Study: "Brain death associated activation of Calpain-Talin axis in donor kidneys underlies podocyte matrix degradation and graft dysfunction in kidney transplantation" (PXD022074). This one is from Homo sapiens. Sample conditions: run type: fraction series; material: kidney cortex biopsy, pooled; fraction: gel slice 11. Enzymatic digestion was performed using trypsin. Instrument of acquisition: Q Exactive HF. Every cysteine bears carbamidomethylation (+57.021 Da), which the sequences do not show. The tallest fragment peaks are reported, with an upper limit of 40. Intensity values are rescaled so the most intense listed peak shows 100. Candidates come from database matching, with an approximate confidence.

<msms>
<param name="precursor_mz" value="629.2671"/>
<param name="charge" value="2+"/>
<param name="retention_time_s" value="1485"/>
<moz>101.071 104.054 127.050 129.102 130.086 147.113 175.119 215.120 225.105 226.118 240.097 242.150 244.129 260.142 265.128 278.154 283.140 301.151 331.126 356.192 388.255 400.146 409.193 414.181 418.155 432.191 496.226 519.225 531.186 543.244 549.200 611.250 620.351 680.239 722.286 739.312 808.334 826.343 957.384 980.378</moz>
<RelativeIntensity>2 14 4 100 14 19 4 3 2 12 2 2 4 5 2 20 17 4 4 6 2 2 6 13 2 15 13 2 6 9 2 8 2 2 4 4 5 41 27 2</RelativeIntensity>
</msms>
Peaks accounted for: 101.071 is imm. Q, 104.054 is imm. M, 129.102 is y1-H2O, 130.086 is y1-NH3, 147.113 is y1, 244.129 is DK internal, 260.142 is y2-H2O, 278.154 is y2, 283.140 is b3-H2O, 301.151 is b3, 331.126 is SQD internal, 409.193 is y3, 414.181 is b4-H2O, 418.155 is SQDS internal, 432.191 is b4, 496.226 is y4, 519.225 is b5, 543.244 is y9++, 611.250 is y5, 722.286 is y6-NH3, 739.312 is y6, 808.334 is y7-H2O, 826.343 is y7, 957.384 is y8, 980.378 is b9
Leading candidate: GDKMSQDSMMK (confident, 99%)
Elemental formula: C48H84N14O19S3
Error: -0.2 ppm
Explained intensity: 87%
From protein: Disabled homolog 2 (DAB2, P98082)
Location: 65-75
Species: Homo sapiens
Neutral mass: 1256.520 Da
Residues whose order the peaks leave open: G1-D2